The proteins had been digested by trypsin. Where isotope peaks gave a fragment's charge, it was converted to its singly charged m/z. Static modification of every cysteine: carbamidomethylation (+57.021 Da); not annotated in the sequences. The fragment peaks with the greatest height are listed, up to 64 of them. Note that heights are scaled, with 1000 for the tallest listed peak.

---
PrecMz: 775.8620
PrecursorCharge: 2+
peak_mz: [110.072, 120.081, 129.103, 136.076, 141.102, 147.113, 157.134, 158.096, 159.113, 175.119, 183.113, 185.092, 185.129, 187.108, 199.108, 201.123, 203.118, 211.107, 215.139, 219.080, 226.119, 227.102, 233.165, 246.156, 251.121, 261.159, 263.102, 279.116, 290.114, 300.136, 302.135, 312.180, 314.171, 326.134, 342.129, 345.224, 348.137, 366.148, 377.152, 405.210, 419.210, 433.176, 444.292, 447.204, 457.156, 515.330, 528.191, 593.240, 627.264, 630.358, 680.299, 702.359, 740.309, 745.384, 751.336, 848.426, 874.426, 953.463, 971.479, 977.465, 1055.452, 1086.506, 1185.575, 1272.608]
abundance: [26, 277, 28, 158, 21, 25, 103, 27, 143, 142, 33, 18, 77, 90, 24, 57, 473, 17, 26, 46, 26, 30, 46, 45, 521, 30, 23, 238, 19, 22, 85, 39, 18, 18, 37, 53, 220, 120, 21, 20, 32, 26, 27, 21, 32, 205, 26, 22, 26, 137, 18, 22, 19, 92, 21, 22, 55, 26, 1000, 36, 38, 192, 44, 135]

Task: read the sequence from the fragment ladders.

From precursor m/z 775.8620 and charge 2+, the neutral mass comes to 1549.709 Da.

Take water plus a proton (19.018) as the start and read the y series from the C-terminus:
y1 175.119: +156.101 = R
y2 246.156: +71.037 = A
y3 345.224: +99.068 = V
y4 444.292: +99.068 = V
y5 515.330: +71.038 = A
y6 630.358: +115.028 = D
y7 745.384: +115.026 = D
y8 874.426: +129.042 = E
y9 971.479: +97.053 = P
y10 1086.506: +115.027 = D
y11 1185.575: +99.069 = V
y12 1272.608: +87.033 = S
What remains between the final y ion and the whole peptide (MH+)? 278.11 = a gap, perhaps D + Y, or F + M

The b series goes from the N-terminus, and its starting value is a proton (1.007):
b2 279.116: +278.109 = a gap, perhaps D + Y, or F + M
b3 366.148: +87.032 = S

From these steps alone: <278.109>SVDPEDDAVVAR.

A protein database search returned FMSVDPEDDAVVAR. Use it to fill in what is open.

278.109: FM, 278.109 by calculation
The whole peptide comes to 1549.708 Da, against 1549.709 measured.

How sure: firm, 99%
Fragment matches:
m/z 175.119: y1+
m/z 246.156: y2+
m/z 345.224: y3+
m/z 444.292: y4+
m/z 515.330: y5+
m/z 630.358: y6+
m/z 745.384: y7+
m/z 874.426: y8+
m/z 971.479: y9+
m/z 1086.506: y10+
m/z 1185.575: y11+
m/z 1272.608: y12+
m/z 279.116: b2+
m/z 366.148: b3+
m/z 953.463: y9-H2O+
m/z 348.137: b3-H2O+
m/z 447.204: b4-H2O+
m/z 251.121: a2+
m/z 159.113: internal SV-CO
m/z 187.108: internal SV
m/z 199.108: internal PE-CO
m/z 219.080: internal MS
m/z 227.102: internal PE
m/z 302.135: internal SVD
m/z 342.129: internal DPE
m/z 433.176: internal MSVD
m/z 457.156: internal DPED
m/z 528.191: internal PEDDA
m/z 627.264: internal PEDDAV
m/z 120.081: imm. F